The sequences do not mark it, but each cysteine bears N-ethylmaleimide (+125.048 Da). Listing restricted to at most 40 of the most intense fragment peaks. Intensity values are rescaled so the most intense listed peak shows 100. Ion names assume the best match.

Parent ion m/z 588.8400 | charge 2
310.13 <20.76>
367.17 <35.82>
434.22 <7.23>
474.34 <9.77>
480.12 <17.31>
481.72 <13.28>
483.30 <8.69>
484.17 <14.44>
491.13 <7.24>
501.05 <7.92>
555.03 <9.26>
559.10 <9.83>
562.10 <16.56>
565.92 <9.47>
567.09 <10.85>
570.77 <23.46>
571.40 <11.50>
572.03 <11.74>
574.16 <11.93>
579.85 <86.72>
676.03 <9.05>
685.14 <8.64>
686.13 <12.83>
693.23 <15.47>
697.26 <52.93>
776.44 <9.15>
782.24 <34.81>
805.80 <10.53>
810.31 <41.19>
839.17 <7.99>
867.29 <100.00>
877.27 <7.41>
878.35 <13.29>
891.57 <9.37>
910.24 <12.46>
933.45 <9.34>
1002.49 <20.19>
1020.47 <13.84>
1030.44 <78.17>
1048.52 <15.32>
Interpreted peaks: 310.13 is y(2); 367.17 is y(3); 434.22 is b(8)(2+); 480.12 is y(4); 484.17 is b(4); 579.85 is parent-H2O(2+); 693.23 is y(6); 697.26 is b(6); 810.31 is b(7); 867.29 is b(8); 1002.49 is y(9)-H2O or a(9); 1020.47 is y(9); 1030.44 is b(9)
Assignment: REVVVNIGYK 99%
Mods: none
Elemental formula: C53H89N15O15
Theoretical neutral mass: 1175.6663 Da
Error: -0.7 ppm
Intensity explained: 61%
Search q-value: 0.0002

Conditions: Protease: trypsin. How were the spectra acquired? On Orbitrap Fusion Lumos, using CID. Expect fragment mass errors of up to 0.5 m/z.